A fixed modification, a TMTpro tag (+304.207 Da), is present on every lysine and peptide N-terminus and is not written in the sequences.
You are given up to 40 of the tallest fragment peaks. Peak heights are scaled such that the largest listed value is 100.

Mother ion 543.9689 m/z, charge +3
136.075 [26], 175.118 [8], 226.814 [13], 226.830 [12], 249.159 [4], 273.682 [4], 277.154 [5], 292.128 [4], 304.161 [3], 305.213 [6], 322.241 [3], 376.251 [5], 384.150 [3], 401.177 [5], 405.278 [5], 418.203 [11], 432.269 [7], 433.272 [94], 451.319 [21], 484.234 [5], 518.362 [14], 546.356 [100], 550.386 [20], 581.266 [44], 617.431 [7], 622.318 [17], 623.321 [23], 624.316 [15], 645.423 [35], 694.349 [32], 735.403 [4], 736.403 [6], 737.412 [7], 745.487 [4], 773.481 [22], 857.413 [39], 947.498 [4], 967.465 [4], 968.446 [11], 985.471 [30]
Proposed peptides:
  QLVQYLYNER (99%)
PTMs: only the fixed ones
Elemental formula: C68[13C]7H117N17[15N]2O21
Monoisotopic mass: 1628.8847 Da
Matched intensity: 76%
Bonds covered: 9 of 9
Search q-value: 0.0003
Protein match: Mannose-6-phosphate isomerase (manA, Q6MJ64)
Ions assigned:
175.118: y1
304.161: y2
418.203: y3
581.266: y4
694.349: y5
857.413: y6
985.471: y7
433.272: b1
546.356: b2
645.423: b3
773.481: b4
401.177: y3-NH3
967.465: y7-H2O
968.446: y7-NH3
484.234: y7-H2O 2+
405.278: a1
518.362: a2
617.431: a3
745.487: a4
249.159: internal-YL-CO
277.154: internal-YL
292.128: internal-QY
136.075: Imm-Y
305.213: whole tag

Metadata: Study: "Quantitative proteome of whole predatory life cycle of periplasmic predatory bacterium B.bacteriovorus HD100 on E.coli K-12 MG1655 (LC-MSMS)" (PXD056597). The analysed material came from Bdellovibrio bacteriovorus HD100. Sample details: strain: HD100 and K-12 MG1655; material: cell pellet; genotype: wild type; medium: Ca/HEPES buffer. The digesting enzyme was trypsin. Source instrument: Orbitrap Fusion Lumos.